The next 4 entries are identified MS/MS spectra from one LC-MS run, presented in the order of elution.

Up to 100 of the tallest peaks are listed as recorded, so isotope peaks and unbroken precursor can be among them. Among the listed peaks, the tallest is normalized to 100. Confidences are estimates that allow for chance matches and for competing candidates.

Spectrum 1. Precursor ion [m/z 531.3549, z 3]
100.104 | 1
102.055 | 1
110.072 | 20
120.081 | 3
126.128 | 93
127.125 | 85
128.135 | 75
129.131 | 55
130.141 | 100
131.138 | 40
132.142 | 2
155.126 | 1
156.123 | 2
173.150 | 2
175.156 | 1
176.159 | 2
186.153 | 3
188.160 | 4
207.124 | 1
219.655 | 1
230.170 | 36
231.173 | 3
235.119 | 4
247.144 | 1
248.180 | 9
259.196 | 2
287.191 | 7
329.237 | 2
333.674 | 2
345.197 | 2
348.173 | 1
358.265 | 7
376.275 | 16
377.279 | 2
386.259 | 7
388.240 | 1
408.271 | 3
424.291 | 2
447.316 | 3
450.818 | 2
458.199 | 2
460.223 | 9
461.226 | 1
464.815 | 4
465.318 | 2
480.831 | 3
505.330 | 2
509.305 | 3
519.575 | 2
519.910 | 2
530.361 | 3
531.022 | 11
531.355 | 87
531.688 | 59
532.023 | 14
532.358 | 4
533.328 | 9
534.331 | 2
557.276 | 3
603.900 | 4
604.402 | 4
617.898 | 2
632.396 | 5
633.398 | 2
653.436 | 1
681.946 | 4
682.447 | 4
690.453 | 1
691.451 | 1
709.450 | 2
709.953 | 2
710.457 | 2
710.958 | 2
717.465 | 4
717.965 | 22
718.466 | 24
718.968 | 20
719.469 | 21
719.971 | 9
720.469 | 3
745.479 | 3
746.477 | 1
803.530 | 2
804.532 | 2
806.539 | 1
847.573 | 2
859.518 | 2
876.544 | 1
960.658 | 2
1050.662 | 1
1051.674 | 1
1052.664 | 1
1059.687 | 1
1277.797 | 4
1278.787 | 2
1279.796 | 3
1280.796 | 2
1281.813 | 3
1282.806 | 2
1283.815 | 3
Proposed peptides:
1) [+229.1629]-GVFVLNK[+229.1629]K[+229.1629]: 0.99
Molecular formula: C67[13C]12H133N14[15N]3O16; Error: -0.1 ppm; Protein: Complement C3 (C3, Q2UVX4); Precursor neutral mass: 1591.043 Da
Assignments: 376.275 [y1] | 847.573 [y3] | 424.291 [y3²⁺] | 960.658 [y4] | 480.831 [y4²⁺] | 603.900 [y6²⁺] | 653.436 [y7²⁺] | 287.191 [b1] | 386.259 [b2] | 533.328 [b3] | 632.396 [b4] | 745.479 [b5] | 859.518 [b6] | 259.196 [a1] | 358.265 [a2] | 505.330 [a3] | 604.402 [a4] | 531.355 [precursor³⁺] | 120.081 [imm(F)] | 230.170 [tag ion] | 126.128 [reporter ion] | 127.125 [reporter ion] | 128.135 [reporter ion] | 129.131 [reporter ion] | 130.141 [reporter ion] | 131.138 [reporter ion] | 132.142 [reporter ion isotope] | 231.173 [tag ion isotope] | 377.279 [y1 isotope] | 531.688 [precursor³⁺ isotope] | 532.023 [precursor³⁺ 2nd isotope] | 532.358 [precursor³⁺ 3rd isotope] | 534.331 [b3 isotope] | 633.398 [b4 isotope] | 746.477 [b5 isotope]

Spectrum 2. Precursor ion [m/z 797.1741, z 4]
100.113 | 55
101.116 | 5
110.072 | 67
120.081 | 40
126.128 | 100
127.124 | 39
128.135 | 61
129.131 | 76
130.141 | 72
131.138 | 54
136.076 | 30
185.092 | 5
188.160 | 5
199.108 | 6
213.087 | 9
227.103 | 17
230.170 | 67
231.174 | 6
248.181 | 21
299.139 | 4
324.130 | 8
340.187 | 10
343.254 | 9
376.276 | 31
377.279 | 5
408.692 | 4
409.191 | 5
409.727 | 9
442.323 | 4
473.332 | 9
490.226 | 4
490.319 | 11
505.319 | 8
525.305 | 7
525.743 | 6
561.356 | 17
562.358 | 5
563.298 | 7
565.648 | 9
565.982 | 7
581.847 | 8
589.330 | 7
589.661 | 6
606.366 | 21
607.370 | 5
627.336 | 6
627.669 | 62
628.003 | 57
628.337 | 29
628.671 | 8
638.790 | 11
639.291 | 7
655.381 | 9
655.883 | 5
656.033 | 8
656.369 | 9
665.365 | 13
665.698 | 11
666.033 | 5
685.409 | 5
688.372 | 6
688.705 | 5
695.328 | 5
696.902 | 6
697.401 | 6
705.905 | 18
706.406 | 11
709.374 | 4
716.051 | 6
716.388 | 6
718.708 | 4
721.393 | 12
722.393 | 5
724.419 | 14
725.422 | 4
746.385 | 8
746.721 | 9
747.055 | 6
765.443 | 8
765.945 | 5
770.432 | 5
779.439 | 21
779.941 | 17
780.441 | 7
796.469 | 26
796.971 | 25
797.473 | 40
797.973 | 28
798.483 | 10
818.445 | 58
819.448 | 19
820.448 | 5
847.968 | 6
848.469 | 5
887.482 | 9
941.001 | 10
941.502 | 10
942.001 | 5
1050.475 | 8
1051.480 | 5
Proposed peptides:
1) [+229.1629]-AFDEK[+229.1629]LFTFHADIC[+57.0215]TLPDTEK[+229.1629]: 0.99
Molecular formula: C137[13C]12H228N29[15N]3O42S; Error: -1.6 ppm; Protein: Albumin (ALB, P02769); Precursor neutral mass: 3184.667 Da
Assignments: 376.276 [y1] | 505.319 [y2] | 606.366 [y3] | 721.393 [y4] | 818.445 [y5] | 409.727 [y5²⁺] | 746.385 [y11²⁺] | 563.298 [b3] | 525.305 [b5²⁺] | 581.847 [b6²⁺] | 655.381 [b7²⁺] | 705.905 [b8²⁺] | 779.439 [b9²⁺] | 847.968 [b10²⁺] | 565.648 [b10³⁺] | 589.330 [b11³⁺] | 941.001 [b12²⁺] | 627.669 [b12³⁺] | 665.365 [b13³⁺] | 718.708 [b14³⁺] | 696.902 [b8-H2O²⁺] | 770.432 [b9-H2O²⁺] | 185.092 [internal PD-CO] | 213.087 [internal PD] | 324.130 [internal HAD] | 110.072 [imm(H)] | 120.081 [imm(F)] | 230.170 [tag ion] | 126.128 [reporter ion] | 127.124 [reporter ion] | 128.135 [reporter ion] | 129.131 [reporter ion] | 130.141 [reporter ion] | 131.138 [reporter ion] | 231.174 [tag ion isotope] | 377.279 [y1 isotope] | 565.982 [b10³⁺ isotope] | 589.661 [b11³⁺ isotope] | 607.370 [y3 isotope] | 628.003 [b12³⁺ isotope] | 628.337 [b12³⁺ 2nd isotope] | 628.671 [b12³⁺ 3rd isotope] | 655.883 [b7²⁺ isotope] | 665.698 [b13³⁺ isotope] | 666.033 [b13³⁺ 2nd isotope] | 697.401 [b8-H2O²⁺ isotope] | 706.406 [b8²⁺ isotope] | 722.393 [y4 isotope] | 779.941 [b9²⁺ isotope] | 780.441 [b9²⁺ 2nd isotope] | 819.448 [y5 isotope] | 820.448 [y5 2nd isotope] | 848.469 [b10²⁺ isotope] | 941.502 [b12²⁺ isotope] | 942.001 [b12²⁺ 2nd isotope]

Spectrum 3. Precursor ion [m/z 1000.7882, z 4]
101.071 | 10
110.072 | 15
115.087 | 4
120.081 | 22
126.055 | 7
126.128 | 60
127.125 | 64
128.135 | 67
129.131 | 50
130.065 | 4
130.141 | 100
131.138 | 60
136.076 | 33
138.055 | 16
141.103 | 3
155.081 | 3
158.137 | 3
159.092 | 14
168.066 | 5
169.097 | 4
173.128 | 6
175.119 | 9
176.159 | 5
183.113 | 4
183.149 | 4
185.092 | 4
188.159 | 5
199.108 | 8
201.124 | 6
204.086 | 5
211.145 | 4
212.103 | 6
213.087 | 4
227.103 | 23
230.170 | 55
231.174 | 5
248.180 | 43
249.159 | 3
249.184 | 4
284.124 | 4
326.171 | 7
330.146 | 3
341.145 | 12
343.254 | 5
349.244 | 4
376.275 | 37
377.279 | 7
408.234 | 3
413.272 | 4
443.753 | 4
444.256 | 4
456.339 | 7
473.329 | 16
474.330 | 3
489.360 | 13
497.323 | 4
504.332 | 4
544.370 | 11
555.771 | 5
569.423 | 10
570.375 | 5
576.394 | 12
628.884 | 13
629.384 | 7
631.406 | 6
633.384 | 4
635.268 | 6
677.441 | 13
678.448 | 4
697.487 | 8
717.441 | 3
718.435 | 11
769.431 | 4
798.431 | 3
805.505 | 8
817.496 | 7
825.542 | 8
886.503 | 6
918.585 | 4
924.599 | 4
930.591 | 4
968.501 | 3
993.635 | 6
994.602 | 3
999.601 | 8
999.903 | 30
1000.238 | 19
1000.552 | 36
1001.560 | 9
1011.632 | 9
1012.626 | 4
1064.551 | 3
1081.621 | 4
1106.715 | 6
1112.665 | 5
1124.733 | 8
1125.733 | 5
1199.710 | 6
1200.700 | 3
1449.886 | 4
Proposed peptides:
1) [+229.1629]-LLLQQVSLPEVPGEYSM[+15.9949]SVTGEGC[+57.0215]VYLQTSLK[+229.1629]: 0.85
2) [+229.1629]-LLLQQVSLPEVP[+15.9949]GEYSMSVTGEGC[+57.0215]VYLQTSLK[+229.1629]: 0.05
Too few site-determining ions to place the modification firmly.
Molecular formula: C172[13C]8H293N39[15N]2O56S2; Error: +6.2 ppm; Protein: Alpha-2-macroglobulin (A2M, Q7SIH1); Precursor neutral mass: 3999.124 Da
Assignments (first sequence): 376.275 [y1] | 489.360 [y2] | 576.394 [y3] | 677.441 [y4] | 805.505 [y5] | 918.585 [y6] | 343.254 [b1] | 456.339 [b2] | 569.423 [b3] | 697.487 [b4] | 825.542 [b5] | 924.599 [b6] | 1011.632 [b7] | 1124.733 [b8] | 1449.886 [b11] | 993.635 [b7-H2O] | 994.602 [b7-NH3] | 1106.715 [b8-H2O] | 284.124 [internal PGE] | 326.171 [internal PEV] | 101.071 [imm(Q)] | 136.076 [imm(Y)] | 230.170 [tag ion] | 126.128 [reporter ion] | 127.125 [reporter ion] | 128.135 [reporter ion] | 129.131 [reporter ion] | 130.141 [reporter ion] | 131.138 [reporter ion] | 231.174 [tag ion isotope] | 377.279 [y1 isotope] | 678.448 [y4 isotope] | 1125.733 [b8 isotope]

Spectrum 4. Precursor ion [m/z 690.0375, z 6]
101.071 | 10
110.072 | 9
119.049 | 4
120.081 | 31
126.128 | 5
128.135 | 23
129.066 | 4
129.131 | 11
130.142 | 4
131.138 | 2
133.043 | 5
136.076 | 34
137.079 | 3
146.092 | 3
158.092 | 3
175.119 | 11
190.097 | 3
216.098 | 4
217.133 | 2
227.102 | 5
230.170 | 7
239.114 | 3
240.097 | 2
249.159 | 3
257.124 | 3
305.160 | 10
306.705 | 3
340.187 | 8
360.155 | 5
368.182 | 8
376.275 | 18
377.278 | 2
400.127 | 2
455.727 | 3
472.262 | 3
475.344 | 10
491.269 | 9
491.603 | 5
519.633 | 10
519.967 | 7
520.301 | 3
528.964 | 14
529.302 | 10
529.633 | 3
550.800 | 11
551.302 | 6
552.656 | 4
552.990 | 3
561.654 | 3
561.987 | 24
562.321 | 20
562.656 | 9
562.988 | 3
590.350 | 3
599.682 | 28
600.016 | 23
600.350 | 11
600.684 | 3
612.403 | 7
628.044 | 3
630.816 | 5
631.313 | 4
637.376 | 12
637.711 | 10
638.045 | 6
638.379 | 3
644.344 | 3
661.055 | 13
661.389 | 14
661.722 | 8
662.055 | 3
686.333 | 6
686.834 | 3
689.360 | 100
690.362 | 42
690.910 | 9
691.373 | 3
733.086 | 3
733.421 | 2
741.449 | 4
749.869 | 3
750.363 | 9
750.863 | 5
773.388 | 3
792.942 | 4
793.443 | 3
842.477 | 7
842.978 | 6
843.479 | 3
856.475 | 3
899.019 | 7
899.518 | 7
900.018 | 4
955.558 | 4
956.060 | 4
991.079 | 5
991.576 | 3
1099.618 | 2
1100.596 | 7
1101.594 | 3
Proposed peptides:
1) [+229.1629]-DLGEEHFK[+229.1629]GLVLIAFSQYLQQC[+57.0215]PFDEHVK[+229.1629]: 0.99
Molecular formula: C182[13C]12H295N42[15N]3O52S; Error: -1.1 ppm; Protein: Albumin (ALB, P02769); Precursor neutral mass: 4134.181 Da
Assignments: 376.275 [y1] | 475.344 [y2] | 612.403 [y3] | 306.705 [y3²⁺] | 741.449 [y4] | 856.475 [y5] | 1100.596 [y7] | 550.800 [y7²⁺] | 630.816 [y8²⁺] | 644.344 [b4] | 773.388 [b5] | 455.727 [b6²⁺] | 472.262 [b8³⁺] | 491.269 [b9³⁺] | 792.942 [b10²⁺] | 528.964 [b10³⁺] | 842.477 [b11²⁺] | 561.987 [b11³⁺] | 899.019 [b12²⁺] | 599.682 [b12³⁺] | 955.558 [b13²⁺] | 637.376 [b13³⁺] | 991.079 [b14²⁺] | 661.055 [b14³⁺] | 686.333 [y9-NH3²⁺] | 749.869 [y10-H2O²⁺] | 750.363 [y10-NH3²⁺] | 1099.618 [b16-NH3²⁺] | 216.098 [internal SQ] | 257.124 [internal QQ] | 360.155 [internal PFD] | 101.071 [imm(Q)] | 110.072 [imm(H)] | 120.081 [imm(F)] | 133.043 [imm(C(cam))] | 136.076 [imm(Y)] | 230.170 [tag ion] | 126.128 [reporter ion] | 128.135 [reporter ion] | 129.131 [reporter ion] | 130.142 [reporter ion] | 131.138 [reporter ion] | 137.079 [imm(Y) isotope] | 377.278 [y1 isotope] | 491.603 [b9³⁺ isotope] | 529.302 [b10³⁺ isotope] | 529.633 [b10³⁺ 2nd isotope] | 551.302 [y7²⁺ isotope] | 562.321 [b11³⁺ isotope] | 562.656 [b11³⁺ 2nd isotope] | 562.988 [b11³⁺ 3rd isotope] | 600.016 [b12³⁺ isotope] | 600.350 [b12³⁺ 2nd isotope] | 600.684 [b12³⁺ 3rd isotope] | 631.313 [y8²⁺ isotope] | 637.711 [b13³⁺ isotope] | 638.045 [b13³⁺ 2nd isotope] | 638.379 [b13³⁺ 3rd isotope] | 661.389 [b14³⁺ isotope] | 661.722 [b14³⁺ 2nd isotope] | 662.055 [b14³⁺ 3rd isotope] | 686.834 [y9-NH3²⁺ isotope] | 750.863 [y10-NH3²⁺ isotope] | 793.443 [b10²⁺ isotope] | 842.978 [b11²⁺ isotope] | 843.479 [b11²⁺ 2nd isotope] | 899.518 [b12²⁺ isotope] | 900.018 [b12²⁺ 2nd isotope] | 956.060 [b13²⁺ isotope] | 991.576 [b14²⁺ isotope] | 1101.594 [y7 isotope]

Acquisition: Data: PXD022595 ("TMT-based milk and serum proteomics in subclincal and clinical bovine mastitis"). Sample organism: Bos taurus. The sample: material: serum. Enzyme used for proteolysis: trypsin. The instrument was Q Exactive.